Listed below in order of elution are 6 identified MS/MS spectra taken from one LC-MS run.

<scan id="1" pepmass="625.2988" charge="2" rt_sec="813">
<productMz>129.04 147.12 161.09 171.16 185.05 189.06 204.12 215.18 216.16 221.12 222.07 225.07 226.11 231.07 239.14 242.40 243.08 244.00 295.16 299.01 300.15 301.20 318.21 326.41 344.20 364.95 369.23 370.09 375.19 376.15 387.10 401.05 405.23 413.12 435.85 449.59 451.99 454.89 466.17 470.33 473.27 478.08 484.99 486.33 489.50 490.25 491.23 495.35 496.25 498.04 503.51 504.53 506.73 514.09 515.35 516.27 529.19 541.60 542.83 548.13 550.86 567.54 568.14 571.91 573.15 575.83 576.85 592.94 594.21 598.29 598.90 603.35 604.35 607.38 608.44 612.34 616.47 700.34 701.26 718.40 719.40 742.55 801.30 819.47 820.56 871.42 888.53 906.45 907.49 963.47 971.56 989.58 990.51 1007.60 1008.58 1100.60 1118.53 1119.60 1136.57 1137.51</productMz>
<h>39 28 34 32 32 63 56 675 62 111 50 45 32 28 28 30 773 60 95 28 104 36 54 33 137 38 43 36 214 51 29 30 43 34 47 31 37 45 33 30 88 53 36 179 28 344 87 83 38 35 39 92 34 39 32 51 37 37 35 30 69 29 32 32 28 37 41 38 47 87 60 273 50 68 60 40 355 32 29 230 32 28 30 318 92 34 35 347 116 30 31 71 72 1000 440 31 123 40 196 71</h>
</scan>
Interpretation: IETSTDLN(deam)GNGK (0.95)
Labelled peaks: 147.12 is y1 | 204.12 is y2 | 318.21 is y3 | 375.19 is y4 | 490.25 is y5 | 603.35 is y6 | 718.40 is y7 | 819.47 is y8 | 906.45 is y9 | 1007.60 is y10 | 504.53 is y10(2+) | 1136.57 is y11 | 243.08 is b2 | 344.20 is b3 | 300.15 is y3-H2O | 473.27 is y5-NH3 | 700.34 is y7-H2O | 888.53 is y9-H2O | 989.58 is y10-H2O | 990.51 is y10-NH3 | 495.35 is y10-H2O(2+) | 1118.53 is y11-H2O | 225.07 is b2-H2O | 215.18 is a2 | 616.47 is parent-H2O(2+) | 376.15 is y4+i | 491.23 is y5+i | 604.35 is y6+i | 719.40 is y7+i | 820.56 is y8+i | 907.49 is y9+i | 1008.58 is y10+i | 1137.51 is y11+i

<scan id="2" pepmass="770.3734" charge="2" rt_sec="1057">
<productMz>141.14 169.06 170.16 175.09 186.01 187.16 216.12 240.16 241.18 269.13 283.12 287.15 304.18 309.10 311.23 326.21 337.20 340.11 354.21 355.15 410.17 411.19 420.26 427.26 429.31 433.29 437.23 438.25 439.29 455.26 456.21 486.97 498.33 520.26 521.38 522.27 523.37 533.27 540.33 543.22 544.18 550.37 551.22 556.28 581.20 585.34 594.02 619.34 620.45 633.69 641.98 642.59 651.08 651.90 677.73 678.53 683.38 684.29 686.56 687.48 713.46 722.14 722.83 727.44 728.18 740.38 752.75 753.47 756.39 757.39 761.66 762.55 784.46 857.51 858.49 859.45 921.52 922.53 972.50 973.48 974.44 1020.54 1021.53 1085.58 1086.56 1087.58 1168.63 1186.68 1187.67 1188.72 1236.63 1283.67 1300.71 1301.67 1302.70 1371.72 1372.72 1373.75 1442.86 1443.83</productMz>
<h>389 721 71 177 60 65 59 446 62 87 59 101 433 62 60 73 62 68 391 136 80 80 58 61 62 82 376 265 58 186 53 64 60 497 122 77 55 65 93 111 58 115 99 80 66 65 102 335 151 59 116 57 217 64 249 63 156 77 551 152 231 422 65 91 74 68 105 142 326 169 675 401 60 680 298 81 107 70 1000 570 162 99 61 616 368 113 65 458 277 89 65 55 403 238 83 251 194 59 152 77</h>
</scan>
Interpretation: PAANTIDTHVSEER (0.99)
Labelled peaks: 175.09 is y1 | 304.18 is y2 | 433.29 is y3 | 520.26 is y4 | 619.34 is y5 | 756.39 is y6 | 857.51 is y7 | 429.31 is y7(2+) | 972.50 is y8 | 486.97 is y8(2+) | 1085.58 is y9 | 543.22 is y9(2+) | 1186.68 is y10 | 594.02 is y10(2+) | 1300.71 is y11 | 651.08 is y11(2+) | 1371.72 is y12 | 686.56 is y12(2+) | 1442.86 is y13 | 722.14 is y13(2+) | 169.06 is b2 | 240.16 is b3 | 354.21 is b4 | 455.26 is b5 | 683.38 is b7 | 784.46 is b8 | 921.52 is b9 | 1020.54 is b10 | 1236.63 is b12 | 287.15 is y2-NH3 | 420.26 is y7-H2O(2+) | 1168.63 is y10-H2O | 1283.67 is y11-NH3 | 641.98 is y11-H2O(2+) | 337.20 is b4-NH3 | 437.23 is b5-H2O | 550.37 is b6-H2O | 141.14 is a2 | 326.21 is a4 | 427.26 is a5 | 540.33 is a6 | 761.66 is parent-H2O(2+) | 355.15 is b4+i | 456.21 is b5+i | 521.38 is y4+i | 620.45 is y5+i | 684.29 is b7+i | 757.39 is y6+i | 858.49 is y7+i | 922.53 is b9+i | 973.48 is y8+i | 1021.53 is b10+i | 1086.56 is y9+i | 1187.67 is y10+i | 1301.67 is y11+i | 1372.72 is y12+i | 1443.83 is y13+i

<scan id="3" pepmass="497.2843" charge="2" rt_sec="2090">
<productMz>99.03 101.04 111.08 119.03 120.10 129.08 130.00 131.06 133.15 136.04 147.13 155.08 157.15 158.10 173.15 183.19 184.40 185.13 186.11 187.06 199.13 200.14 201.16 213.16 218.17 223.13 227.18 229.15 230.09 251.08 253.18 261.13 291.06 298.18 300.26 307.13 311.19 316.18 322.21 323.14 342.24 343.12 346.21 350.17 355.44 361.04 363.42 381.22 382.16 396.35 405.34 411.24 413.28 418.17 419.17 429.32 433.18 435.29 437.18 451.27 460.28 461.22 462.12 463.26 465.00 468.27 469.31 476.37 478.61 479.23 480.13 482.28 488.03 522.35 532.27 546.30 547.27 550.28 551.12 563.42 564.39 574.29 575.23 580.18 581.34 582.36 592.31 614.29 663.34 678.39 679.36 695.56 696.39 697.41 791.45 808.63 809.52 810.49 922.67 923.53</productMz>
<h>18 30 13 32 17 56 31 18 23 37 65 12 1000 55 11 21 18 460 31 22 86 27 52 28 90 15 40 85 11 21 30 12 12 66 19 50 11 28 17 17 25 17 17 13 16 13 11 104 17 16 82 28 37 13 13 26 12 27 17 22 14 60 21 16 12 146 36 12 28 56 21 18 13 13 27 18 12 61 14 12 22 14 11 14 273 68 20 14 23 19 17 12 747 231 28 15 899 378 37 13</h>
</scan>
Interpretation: ALIN(deam)LSYAK (0.99)
Labelled peaks: 147.13 is y1 | 218.17 is y2 | 381.22 is y3 | 468.27 is y4 | 581.34 is y5 | 696.39 is y6 | 809.52 is y7 | 405.34 is y7(2+) | 922.67 is y8 | 185.13 is b2 | 298.18 is b3 | 413.28 is b4 | 129.08 is y1-H2O | 201.16 is y2-NH3 | 451.27 is y4-NH3 | 564.39 is y5-NH3 | 791.45 is y7-H2O | 157.15 is a2 | 136.04 is immonium Y | 382.16 is y3+i | 469.31 is y4+i | 582.36 is y5+i | 697.41 is y6+i | 810.49 is y7+i | 923.53 is y8+i

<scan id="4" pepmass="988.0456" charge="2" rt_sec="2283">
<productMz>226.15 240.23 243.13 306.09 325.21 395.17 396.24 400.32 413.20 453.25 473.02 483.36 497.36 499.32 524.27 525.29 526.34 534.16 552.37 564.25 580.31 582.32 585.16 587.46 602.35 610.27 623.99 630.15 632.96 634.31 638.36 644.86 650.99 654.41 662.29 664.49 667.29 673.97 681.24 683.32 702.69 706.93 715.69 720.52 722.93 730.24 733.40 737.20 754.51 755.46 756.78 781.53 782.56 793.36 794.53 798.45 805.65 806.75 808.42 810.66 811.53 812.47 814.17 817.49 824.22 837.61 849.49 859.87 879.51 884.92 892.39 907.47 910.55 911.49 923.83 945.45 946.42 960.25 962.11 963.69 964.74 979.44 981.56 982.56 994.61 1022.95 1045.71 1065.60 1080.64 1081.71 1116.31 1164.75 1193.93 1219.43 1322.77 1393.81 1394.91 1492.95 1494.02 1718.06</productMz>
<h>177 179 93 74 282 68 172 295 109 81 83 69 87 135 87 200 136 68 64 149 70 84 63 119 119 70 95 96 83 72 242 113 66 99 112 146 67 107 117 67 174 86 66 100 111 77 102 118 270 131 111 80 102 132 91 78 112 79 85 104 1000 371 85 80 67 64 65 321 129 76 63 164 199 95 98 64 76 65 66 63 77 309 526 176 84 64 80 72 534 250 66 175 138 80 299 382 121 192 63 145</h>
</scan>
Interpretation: EKPQVAEIVAVGPGTVVD(-h2o)GK (0.85)
Labelled peaks: 400.32 is y4 | 499.32 is y5 | 754.51 is y8 | 811.53 is y9 | 910.55 is y10 | 981.56 is y11 | 1080.64 is y12 | 1322.77 is y14 | 1393.81 is y15 | 1492.95 is y16 | 1718.06 is y18 | 859.87 is y18(2+) | 923.83 is y19(2+) | 483.36 is b4 | 582.32 is b5 | 782.56 is b7 | 994.61 is b9 | 1065.60 is b10 | 1164.75 is b11 | 963.69 is y11-H2O | 240.23 is b2-H2O | 979.44 is parent-H2O(2+) | 755.46 is y8+i | 812.47 is y9+i | 911.49 is y10+i | 982.56 is y11+i | 1081.71 is y12+i | 1394.91 is y15+i | 1494.02 is y16+i

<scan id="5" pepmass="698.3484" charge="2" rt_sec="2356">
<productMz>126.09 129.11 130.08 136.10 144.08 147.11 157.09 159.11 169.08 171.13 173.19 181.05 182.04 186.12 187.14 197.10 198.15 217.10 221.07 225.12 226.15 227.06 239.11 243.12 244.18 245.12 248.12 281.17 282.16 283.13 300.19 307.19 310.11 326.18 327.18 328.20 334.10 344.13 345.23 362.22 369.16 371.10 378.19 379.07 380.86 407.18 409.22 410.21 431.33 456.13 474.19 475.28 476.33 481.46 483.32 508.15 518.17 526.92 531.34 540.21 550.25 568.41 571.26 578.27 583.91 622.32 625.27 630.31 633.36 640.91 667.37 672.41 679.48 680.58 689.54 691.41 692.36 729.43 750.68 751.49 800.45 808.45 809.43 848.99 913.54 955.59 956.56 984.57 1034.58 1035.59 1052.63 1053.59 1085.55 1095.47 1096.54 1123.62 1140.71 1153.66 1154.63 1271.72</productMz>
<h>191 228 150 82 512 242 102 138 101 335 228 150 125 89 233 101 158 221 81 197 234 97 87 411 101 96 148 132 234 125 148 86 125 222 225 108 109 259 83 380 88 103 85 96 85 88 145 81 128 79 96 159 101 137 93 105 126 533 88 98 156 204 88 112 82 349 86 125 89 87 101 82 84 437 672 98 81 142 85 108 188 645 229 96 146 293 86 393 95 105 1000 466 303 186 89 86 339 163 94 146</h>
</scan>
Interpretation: QNTPFGQ(deam)FINTK (0.98)
Labelled peaks: 147.11 is y1 | 248.12 is y2 | 362.22 is y3 | 475.28 is y4 | 622.32 is y5 | 751.49 is y6 | 808.45 is y7 | 955.59 is y8 | 1052.63 is y9 | 526.92 is y9(2+) | 1153.66 is y10 | 243.12 is b2 | 344.13 is b3 | 129.11 is y1-H2O | 225.12 is b2-H2O | 226.15 is b2-NH3 | 326.18 is b3-H2O | 327.18 is b3-NH3 | 571.26 is b5-NH3 | 1034.58 is b9 or y9-H2O | 689.54 is parent-H2O(2+) | 809.43 is y7+i | 956.56 is y8+i | 1053.59 is y9+i | 1154.63 is y10+i

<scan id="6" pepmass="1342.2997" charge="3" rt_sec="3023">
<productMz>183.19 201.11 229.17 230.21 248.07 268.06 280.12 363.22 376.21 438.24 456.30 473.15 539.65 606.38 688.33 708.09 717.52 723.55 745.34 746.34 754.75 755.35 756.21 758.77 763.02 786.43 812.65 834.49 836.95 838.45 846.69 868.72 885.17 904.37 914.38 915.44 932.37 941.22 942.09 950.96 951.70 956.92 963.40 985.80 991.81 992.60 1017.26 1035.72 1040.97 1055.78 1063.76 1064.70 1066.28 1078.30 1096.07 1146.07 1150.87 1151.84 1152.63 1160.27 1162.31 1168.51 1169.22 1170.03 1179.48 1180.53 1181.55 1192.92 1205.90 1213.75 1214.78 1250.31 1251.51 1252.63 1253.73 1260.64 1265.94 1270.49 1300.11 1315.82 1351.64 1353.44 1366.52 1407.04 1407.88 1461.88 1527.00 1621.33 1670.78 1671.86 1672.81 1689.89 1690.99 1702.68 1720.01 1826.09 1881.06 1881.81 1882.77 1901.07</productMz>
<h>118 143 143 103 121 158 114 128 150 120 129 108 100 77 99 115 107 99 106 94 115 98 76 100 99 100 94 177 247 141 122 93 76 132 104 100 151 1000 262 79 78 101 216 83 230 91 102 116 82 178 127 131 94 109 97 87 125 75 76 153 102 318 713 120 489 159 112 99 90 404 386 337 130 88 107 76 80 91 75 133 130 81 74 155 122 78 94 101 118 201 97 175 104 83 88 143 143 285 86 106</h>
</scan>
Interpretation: DIFPVTIKNNAPTDYPIGSTPITW(diox)TATDENNNEDTK (0.85)
Labelled peaks: 248.07 is y2 | 363.22 is y3 | 606.38 is y5 | 834.49 is y7 | 963.40 is y8 | 1179.48 is y10 | 1351.64 is y12 | 1670.78 is y14 | 941.22 is y16(2+) | 1063.76 is y19(2+) | 1168.51 is y21(2+) | 1250.31 is y22(2+) | 229.17 is b2 | 376.21 is b3 | 786.43 is b7 | 1213.75 is b11 | 1689.89 is b15 | 950.96 is b17(2+) | 1671.86 is b15-H2O | 885.17 is b16-H2O(2+) | 201.11 is a2 | 1180.53 is y10+i | 1214.78 is b11+i | 1690.99 is b15+i

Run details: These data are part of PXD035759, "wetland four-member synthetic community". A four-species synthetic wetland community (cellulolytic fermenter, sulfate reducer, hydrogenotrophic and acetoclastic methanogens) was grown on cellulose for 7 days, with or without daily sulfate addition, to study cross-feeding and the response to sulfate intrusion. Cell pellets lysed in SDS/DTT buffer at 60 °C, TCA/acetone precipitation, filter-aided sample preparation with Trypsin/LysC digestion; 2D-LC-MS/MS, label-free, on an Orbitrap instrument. Sample details: organism: Ruminiclostridium cellulolyticum + Desulfovibrio vulgaris + Methanospirillum hungatei + Methanosaeta concilii; strain: H10 + Hildenborough + JF-1 + GP6; material: cells (quad-culture cell pellet); medium: modified VM medium with 10 g/L cellulose. Proteins were digested with trypsin. The instrument in this experiment was LTQ Orbitrap Elite; ions were fragmented by HCD. The fragment scans are low resolution (about ±0.5 m/z).